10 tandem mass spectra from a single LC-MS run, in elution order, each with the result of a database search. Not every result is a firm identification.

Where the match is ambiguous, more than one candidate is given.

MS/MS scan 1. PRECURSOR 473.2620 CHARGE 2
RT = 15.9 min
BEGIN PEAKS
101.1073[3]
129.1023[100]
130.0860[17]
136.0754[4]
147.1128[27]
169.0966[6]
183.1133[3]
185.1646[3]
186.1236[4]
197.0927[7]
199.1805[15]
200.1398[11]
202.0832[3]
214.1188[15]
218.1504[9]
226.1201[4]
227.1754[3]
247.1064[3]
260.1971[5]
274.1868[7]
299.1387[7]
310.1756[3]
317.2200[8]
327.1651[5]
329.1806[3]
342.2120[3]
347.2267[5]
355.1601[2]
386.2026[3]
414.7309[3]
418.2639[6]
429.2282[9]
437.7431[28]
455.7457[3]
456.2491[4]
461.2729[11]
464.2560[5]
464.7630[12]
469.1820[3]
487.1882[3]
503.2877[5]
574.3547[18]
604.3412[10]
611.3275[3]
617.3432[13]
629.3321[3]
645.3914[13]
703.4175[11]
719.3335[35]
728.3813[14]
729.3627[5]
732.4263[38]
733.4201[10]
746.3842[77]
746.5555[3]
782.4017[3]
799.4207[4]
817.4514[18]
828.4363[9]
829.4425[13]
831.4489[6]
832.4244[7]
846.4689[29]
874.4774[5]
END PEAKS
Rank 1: AKENWGLK [99%]
Precursor mass error: +1.6 ppm; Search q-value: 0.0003; Protein match: Small ribosomal subunit protein bS6 (rpsF, F0RHN7); Peptide ends: one end was not made by the enzyme
Assignments:
* 101.1073 = immonium K
* 129.1023 = y1-18
* 130.0860 = y1-17
* 147.1128 = y1
* 183.1133 = b2-17
* 200.1398 = b2
* 260.1971 = y2
* 317.2200 = y3
* 329.1806 = b3
* 429.2282 = y7-17^2
* 437.7431 = y7^2
* 464.2560 = p-18^2
* 617.3432 = y5
* 728.3813 = y6-18
* 729.3627 = y6-17
* 746.3842 = y6
* 799.4207 = b7
* 874.4774 = y7

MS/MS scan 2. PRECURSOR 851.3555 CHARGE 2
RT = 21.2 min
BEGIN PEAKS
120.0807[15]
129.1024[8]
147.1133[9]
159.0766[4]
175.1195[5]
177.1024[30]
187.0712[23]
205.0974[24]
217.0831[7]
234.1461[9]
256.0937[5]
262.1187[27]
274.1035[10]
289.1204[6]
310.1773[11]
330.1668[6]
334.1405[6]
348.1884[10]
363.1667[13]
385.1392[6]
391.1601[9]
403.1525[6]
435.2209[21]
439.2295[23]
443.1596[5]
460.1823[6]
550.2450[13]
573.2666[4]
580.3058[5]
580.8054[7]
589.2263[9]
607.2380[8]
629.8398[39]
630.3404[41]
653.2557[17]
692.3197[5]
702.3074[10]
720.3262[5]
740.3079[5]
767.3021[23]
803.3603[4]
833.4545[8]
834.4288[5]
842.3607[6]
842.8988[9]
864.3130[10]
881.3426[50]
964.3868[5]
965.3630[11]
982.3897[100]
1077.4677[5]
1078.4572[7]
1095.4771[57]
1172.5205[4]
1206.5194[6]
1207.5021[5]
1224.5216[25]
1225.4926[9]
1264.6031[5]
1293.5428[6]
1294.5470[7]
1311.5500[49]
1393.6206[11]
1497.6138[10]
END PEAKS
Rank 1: GFGESELTNNCDSNSK [90%]
Protein match: OmpA/MotB domain protein (Celly_0087, F0RFW2)
Assignments:
* 120.0807 = immonium F
* 129.1024 = y1-18
* 147.1133 = y1
* 159.0766 = GE-28 internal
* 177.1024 = a2
* 187.0712 = GE internal
* 205.0974 = b2
* 217.0831 = ES internal
* 234.1461 = y2
* 256.0937 = GES-18 internal
* 262.1187 = b3
* 274.1035 = GES internal
* 330.1668 = SEL internal
* 334.1405 = FGE internal
* 348.1884 = y3
* 363.1667 = a4
* 391.1601 = b4
* 435.2209 = y4
* 460.1823 = b5-18
* 550.2450 = y5
* 589.2263 = b6-18
* 607.2380 = b6
* 653.2557 = y6
* 702.3074 = b7-18
* 720.3262 = b7
* 740.3079 = y14-18^2
* 767.3021 = y7
* 803.3603 = b8-18
* 842.3607 = p-18^2
* 864.3130 = y8-17
* 881.3426 = y8
* 964.3868 = y9-18
* 965.3630 = y9-17
* 982.3897 = y9
* 1077.4677 = y10-18
* 1078.4572 = y10-17
* 1095.4771 = y10
* 1206.5194 = y11-18
* 1207.5021 = y11-17
* 1224.5216 = y11
* 1293.5428 = y12-18
* 1294.5470 = y12-18 M+1
* 1311.5500 = y12
* 1497.6138 = y14

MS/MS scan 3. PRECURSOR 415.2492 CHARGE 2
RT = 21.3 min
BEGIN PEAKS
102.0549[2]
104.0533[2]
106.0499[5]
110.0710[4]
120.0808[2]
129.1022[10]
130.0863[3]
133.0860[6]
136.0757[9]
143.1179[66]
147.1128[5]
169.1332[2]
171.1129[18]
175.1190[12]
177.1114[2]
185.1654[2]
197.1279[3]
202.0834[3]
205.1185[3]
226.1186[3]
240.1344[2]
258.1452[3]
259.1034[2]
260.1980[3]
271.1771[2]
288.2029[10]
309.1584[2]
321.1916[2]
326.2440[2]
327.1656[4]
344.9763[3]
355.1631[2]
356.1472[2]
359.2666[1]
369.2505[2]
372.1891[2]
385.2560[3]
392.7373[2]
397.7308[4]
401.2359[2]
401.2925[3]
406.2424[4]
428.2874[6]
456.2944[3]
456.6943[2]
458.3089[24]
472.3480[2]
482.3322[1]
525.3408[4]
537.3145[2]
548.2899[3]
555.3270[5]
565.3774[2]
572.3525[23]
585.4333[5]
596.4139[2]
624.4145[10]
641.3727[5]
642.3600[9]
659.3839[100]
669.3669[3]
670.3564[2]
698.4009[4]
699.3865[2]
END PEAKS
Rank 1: GLSNGLIR [99%]
Precursor mass error: +2.5 ppm; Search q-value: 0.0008; Protein match: Cystathionine gamma-lyase (Celly_3025, F0RCW0); Peptide ends: one end was not made by the enzyme
Assignments:
* 143.1179 = a2
* 171.1129 = b2
* 175.1190 = y1
* 202.0834 = SN internal
* 240.1344 = b3-18
* 258.1452 = b3
* 259.1034 = SNG internal
* 271.1771 = y2-17
* 288.2029 = y2
* 321.1916 = y6-18^2
* 355.1631 = b4-17
* 372.1891 = b4
* 406.2424 = p-18^2
* 458.3089 = y4
* 555.3270 = y5-17
* 572.3525 = y5
* 641.3727 = y6-18
* 642.3600 = y6-17
* 659.3839 = y6

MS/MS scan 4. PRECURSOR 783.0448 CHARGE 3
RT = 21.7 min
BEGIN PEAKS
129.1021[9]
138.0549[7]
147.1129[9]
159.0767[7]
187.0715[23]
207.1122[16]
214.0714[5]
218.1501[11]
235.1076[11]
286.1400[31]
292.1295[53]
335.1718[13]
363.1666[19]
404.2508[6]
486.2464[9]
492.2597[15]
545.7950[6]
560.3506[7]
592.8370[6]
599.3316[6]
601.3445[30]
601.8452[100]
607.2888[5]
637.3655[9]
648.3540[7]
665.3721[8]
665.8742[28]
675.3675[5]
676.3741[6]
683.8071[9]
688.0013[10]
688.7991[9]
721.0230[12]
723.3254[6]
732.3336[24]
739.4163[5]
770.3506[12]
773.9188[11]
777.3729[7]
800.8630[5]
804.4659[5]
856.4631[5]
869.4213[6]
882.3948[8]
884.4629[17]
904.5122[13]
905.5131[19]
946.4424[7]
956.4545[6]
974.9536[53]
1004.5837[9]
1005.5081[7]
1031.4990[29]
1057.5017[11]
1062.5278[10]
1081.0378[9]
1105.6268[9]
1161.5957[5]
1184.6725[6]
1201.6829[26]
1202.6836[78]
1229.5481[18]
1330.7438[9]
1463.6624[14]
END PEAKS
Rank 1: GEVLGKYHPHGDTSVYDSMVR [99%]
Precursor mass error: +2.7 ppm; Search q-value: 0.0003; Protein match: DNA gyrase subunit A (gyrA, F0RHG5); Peptide ends: one end was not made by the enzyme
Assignments:
* 159.0767 = a2
* 187.0715 = b2
* 286.1400 = b3
* 486.2464 = GKYH internal
* 492.2597 = y4
* 607.2888 = y5
* 683.8071 = y12^2
* 688.0013 = y18^3
* 721.0230 = y19^3
* 723.3254 = y13-18^2
* 732.3336 = y13^2
* 770.3506 = y6
* 777.3729 = p-17^3
* 800.8630 = y14^2
* 856.4631 = a8
* 869.4213 = y7
* 882.3948 = y15^2
* 884.4629 = b8
* 946.4424 = y16^2
* 956.4545 = y8
* 974.9536 = y17^2
* 1031.4990 = y18^2
* 1057.5017 = y9
* 1081.0378 = y19^2
* 1229.5481 = y11
* 1463.6624 = y13

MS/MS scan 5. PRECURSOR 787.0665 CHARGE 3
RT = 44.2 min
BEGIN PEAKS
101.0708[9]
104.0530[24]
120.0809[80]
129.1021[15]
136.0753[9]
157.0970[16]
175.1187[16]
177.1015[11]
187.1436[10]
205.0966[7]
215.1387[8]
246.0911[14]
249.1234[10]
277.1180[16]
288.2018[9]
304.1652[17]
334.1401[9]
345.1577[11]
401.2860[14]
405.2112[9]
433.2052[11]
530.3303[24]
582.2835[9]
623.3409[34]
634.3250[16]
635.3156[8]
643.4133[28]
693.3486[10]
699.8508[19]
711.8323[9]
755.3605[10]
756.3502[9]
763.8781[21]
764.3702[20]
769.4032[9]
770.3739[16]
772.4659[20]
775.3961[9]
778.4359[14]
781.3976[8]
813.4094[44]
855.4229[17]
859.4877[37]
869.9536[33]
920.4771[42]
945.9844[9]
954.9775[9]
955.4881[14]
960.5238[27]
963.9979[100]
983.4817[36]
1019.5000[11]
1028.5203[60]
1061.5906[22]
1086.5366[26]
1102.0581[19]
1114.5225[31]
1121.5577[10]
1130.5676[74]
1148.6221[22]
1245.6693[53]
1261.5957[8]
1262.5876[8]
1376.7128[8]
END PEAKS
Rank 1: no peptide assigned

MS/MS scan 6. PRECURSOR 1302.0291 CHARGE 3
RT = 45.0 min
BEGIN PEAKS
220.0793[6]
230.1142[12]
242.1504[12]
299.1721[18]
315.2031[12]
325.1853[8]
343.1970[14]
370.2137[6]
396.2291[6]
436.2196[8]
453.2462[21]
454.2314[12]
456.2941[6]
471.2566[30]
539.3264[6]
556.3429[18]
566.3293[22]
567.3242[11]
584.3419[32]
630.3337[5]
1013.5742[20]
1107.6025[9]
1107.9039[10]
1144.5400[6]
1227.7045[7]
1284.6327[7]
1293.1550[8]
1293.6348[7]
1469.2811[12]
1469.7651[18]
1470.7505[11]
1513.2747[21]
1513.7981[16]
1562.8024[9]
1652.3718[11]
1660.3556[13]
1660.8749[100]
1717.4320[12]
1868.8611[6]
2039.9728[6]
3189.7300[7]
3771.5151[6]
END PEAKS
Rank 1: TAGLQIPVVSPN[+0.9840]LTEQQIGFGNTFYTLPSNEVLRAK [30%]; TAGLQIPVVSPNLTEQQIGFGN[+0.9840]TFYTLPSNEVLRAK [30%]; TAGLQIPVVSPNLTEQ[+0.9840]QIGFGNTFYTLPSNEVLRAK [10%]; TAGLQIPVVSPNLTEQQ[+0.9840]IGFGNTFYTLPSNEVLRAK [10%]
Localization is not certain.
Assignments for the leading candidate:
* 230.1142 = b3
* 242.1504 = LQ internal
* 299.1721 = GLQ internal
* 315.2031 = a4
* 325.1853 = b4-18
* 343.1970 = b4
* 453.2462 = b5-18
* 454.2314 = b5-17
* 471.2566 = b5
* 556.3429 = a6
* 566.3293 = b6-18
* 567.3242 = b6-17
* 584.3419 = b6
* 1013.5742 = y9
* 1227.7045 = y11
* 1469.7651 = y26^2
* 1513.2747 = y27^2
* 1562.8024 = y28^2
* 1652.3718 = y30-17^2
* 1660.8749 = y30^2
* 1717.4320 = y31^2

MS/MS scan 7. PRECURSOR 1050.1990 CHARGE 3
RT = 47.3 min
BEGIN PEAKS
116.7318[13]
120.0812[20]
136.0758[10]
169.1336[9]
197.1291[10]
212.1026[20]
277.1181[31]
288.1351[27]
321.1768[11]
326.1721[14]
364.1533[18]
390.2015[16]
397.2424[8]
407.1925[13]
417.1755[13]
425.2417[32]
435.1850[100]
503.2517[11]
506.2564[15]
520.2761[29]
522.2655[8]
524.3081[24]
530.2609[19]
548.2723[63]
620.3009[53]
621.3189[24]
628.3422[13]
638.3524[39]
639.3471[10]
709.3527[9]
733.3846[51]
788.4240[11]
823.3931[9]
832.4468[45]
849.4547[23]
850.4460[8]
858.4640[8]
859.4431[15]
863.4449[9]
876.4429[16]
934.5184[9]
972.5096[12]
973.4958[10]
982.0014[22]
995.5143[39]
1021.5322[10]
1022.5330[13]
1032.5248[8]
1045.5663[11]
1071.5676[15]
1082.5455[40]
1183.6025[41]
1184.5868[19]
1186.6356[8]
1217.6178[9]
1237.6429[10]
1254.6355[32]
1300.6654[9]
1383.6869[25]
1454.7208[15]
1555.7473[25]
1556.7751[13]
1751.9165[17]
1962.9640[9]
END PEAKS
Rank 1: ASFEIPIDVVNPNPVTAEATSYVLNANSSK selected as M+1 [65%]; ASFEIPIDVVN[+0.9840]PNPVTAEATSYVLNANSSK [30%]
Deamidation and a 13C precursor both add about 1 Da.
Protein match: Alpha-2-macroglobulin domain protein (Celly_1124, F0RFK4)
Assignments for the leading candidate:
* 120.0812 = immonium F
* 136.0758 = immonium Y
* 169.1336 = PV-28 internal
* 197.1291 = PV internal
* 212.1026 = NP internal
* 277.1181 = FE internal
* 288.1351 = b3-18
* 321.1768 = y3
* 326.1721 = PID internal
* 364.1533 = SFE internal
* 390.2015 = FEI internal
* 407.1925 = a4
* 417.1755 = b4-18
* 425.2417 = PIDV internal
* 435.1850 = b4
* 506.2564 = y5
* 520.2761 = a5
* 524.3081 = PIDVV internal
* 530.2609 = b5-18
* 548.2723 = b5
* 620.3009 = y6
* 638.3524 = PIDVVN internal
* 733.3846 = y7
* 832.4468 = y8
* 876.4429 = y17^2
* 972.5096 = b9
* 973.4958 = y19-17^2
* 982.0014 = y19^2
* 995.5143 = y9
* 1071.5676 = b10
* 1082.5455 = y10
* 1183.6025 = y11
* 1254.6355 = y12
* 1300.6654 = y25^2
* 1383.6869 = y13
* 1454.7208 = y14
* 1555.7473 = y15
* 1962.9640 = y19

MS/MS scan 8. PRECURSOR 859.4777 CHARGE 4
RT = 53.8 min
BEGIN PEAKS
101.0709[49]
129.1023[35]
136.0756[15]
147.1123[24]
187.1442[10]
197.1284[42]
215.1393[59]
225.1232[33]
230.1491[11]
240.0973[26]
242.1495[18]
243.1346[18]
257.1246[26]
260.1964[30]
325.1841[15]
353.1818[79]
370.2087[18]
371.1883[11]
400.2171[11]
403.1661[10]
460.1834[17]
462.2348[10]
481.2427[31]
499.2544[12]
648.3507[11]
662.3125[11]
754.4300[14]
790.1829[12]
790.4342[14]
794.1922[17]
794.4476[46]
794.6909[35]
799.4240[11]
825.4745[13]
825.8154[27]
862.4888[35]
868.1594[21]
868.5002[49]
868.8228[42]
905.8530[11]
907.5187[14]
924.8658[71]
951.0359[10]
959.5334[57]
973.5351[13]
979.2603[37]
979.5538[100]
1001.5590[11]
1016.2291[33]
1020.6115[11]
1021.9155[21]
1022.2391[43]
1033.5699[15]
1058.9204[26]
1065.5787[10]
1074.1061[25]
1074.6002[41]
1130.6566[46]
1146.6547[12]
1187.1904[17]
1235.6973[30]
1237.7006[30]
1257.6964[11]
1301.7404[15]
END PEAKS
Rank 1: ELQQYGIQTILTKPEELTINTINKYLEIK selected as M+1 [99%]
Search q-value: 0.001; Protein match: DUF58 domain-containing protein (Celly_0212, F0RGM2)
Assignments:
* 101.0709 = immonium Q
* 129.1023 = y1-18
* 136.0756 = immonium Y
* 147.1123 = y1
* 215.1393 = a2
* 225.1232 = b2-18
* 230.1491 = TK internal
* 242.1495 = LQ internal
* 243.1346 = b2
* 257.1246 = QQ internal
* 260.1964 = y2
* 353.1818 = b3-18
* 370.2087 = LQQ internal
* 371.1883 = b3
* 400.2171 = GIQT internal
* 462.2348 = QYGI internal
* 481.2427 = b4-18
* 499.2544 = b4
* 648.3507 = y5-17
* 662.3125 = b5
* 825.4745 = y21^3
* 825.8154 = y21^3 M+1
* 868.1594 = y22^3
* 868.5002 = y22^3 M+1
* 905.8530 = y23^3
* 907.5187 = y7
* 924.8658 = y24^3
* 951.0359 = y16-17^2
* 959.5334 = y16^2
* 1020.6115 = y8
* 1021.9155 = y26^3
* 1058.9204 = b27^3
* 1065.5787 = y18-17^2
* 1074.1061 = y18^2
* 1074.6002 = y18^2 M+1
* 1130.6566 = y19^2
* 1187.1904 = y20^2
* 1235.6973 = y10
* 1237.7006 = y21^2
* 1301.7404 = y22^2

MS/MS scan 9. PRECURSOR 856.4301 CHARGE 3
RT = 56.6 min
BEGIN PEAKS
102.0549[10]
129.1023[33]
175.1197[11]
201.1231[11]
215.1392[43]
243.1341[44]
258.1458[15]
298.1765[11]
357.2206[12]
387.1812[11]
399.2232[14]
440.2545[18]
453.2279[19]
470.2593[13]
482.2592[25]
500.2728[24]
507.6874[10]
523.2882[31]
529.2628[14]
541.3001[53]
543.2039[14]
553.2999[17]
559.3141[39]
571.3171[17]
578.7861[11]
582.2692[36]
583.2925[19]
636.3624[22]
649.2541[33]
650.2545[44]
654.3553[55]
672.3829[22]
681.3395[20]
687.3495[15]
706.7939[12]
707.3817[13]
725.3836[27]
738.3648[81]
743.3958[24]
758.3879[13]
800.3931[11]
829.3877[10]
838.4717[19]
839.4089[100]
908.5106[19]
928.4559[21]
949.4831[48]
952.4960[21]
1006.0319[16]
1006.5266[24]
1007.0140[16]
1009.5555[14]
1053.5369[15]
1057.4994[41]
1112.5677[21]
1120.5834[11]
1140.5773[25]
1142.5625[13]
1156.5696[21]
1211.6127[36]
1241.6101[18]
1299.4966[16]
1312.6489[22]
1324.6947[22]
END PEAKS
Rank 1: DIKWDAAGAEVVAECTGIFTTLEK [90%]
Protein match: Glyceraldehyde-3-phosphate dehydrogenase (Celly_2598, F0R9S0)
Assignments:
* 102.0549 = immonium E
* 129.1023 = y1-18
* 201.1231 = a2
* 258.1458 = y2-18
* 399.2232 = AEVV internal
* 578.7861 = b11^2
* 800.3931 = b7
* 839.4089 = b8-18
* 908.5106 = y8
* 928.4559 = b9
* 1009.5555 = y9
* 1057.4994 = b10
* 1112.5677 = y10
* 1156.5696 = b11
* 1241.6101 = y11
* 1312.6489 = y12

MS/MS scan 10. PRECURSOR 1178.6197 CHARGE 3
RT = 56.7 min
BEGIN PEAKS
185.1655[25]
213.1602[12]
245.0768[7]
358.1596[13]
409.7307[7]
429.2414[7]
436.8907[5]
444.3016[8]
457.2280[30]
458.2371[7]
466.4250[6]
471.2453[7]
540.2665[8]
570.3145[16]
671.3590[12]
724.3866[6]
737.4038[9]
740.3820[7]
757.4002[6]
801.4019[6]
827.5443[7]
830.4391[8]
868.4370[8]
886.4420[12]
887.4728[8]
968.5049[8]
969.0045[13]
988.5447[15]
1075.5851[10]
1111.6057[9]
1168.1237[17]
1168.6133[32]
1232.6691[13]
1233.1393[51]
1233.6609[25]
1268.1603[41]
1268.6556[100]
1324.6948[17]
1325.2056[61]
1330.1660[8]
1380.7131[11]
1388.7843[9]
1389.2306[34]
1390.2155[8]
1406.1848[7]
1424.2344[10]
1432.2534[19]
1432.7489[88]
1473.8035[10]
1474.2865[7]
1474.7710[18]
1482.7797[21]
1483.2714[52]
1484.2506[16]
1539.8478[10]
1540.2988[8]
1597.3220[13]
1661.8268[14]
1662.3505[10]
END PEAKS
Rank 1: VIEDLTSQLAENATIYLADISGLDAVATSDLRR [90%]
Precursor mass error: +3.2 ppm; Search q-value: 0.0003; Protein match: Large ribosomal subunit protein uL10 (rplJ, F0RA32); Peptide ends: one end was not made by the enzyme
Assignments:
* 185.1655 = a2
* 213.1602 = b2
* 358.1596 = IED internal
* 409.7307 = y7^2
* 444.3016 = y3
* 457.2280 = b4
* 471.2453 = IEDL internal
* 570.3145 = b5
* 671.3590 = b6
* 737.4038 = y14^2
* 740.3820 = b7-18
* 830.4391 = y16^2
* 868.4370 = b8-18
* 886.4420 = b8
* 968.5049 = y18^2
* 969.0045 = y18^2 M+1
* 988.5447 = y9
* 1075.5851 = y20^2
* 1168.1237 = y22^2
* 1268.1603 = y24^2
* 1268.6556 = y24^2 M+1
* 1324.6948 = y25^2
* 1432.2534 = y27^2
* 1473.8035 = y14
* 1482.7797 = y28^2
* 1483.2714 = y28^2 M+1

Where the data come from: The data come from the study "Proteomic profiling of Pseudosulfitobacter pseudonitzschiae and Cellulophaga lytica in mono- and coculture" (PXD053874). Organisms in this study: Cellulophaga lytica and Pseudosulfitobacter pseudonitzschiae. Cells harvested from RMAR agar plates, lysed in SDS/DTT buffer by sonication, digested using protein aggregation capture on microparticles; nano-LC (nLC1000) Orbitrap Exploris 480 data-dependent MS/MS, label-free quantification with MaxQuant. The sample: material: cells from agar colonies; medium: RMAR agar (1.2% agar). Proteins were digested with trypsin. Instrument used: Orbitrap Exploris 480. Fragmentation used: HCD.